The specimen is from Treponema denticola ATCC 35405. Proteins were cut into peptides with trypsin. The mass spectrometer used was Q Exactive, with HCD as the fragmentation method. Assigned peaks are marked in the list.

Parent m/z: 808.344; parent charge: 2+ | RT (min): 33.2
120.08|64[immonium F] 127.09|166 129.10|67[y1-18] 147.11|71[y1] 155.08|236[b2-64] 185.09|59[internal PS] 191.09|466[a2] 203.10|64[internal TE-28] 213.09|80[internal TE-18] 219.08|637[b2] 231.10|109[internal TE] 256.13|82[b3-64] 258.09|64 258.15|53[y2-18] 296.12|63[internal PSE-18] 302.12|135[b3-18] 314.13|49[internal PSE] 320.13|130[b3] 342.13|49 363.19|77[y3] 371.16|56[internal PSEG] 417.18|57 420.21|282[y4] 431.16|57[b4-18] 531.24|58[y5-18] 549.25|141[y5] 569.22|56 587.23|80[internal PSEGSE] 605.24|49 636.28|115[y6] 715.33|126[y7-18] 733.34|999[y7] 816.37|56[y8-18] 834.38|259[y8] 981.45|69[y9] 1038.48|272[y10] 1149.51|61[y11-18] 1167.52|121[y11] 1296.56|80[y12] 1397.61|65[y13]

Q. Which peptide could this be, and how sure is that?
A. M[Oxidation]ATEEGFTPSEGSEK [99%]

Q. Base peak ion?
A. The annotation at m/z 733.34 is y7, which stands for the last 7 residues (PSEGSEK), charge 1+.

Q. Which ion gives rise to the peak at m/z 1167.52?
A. That peak, m/z 1167.52, is y11: the last 11 residues (EGFTPSEGSEK), charge 1+.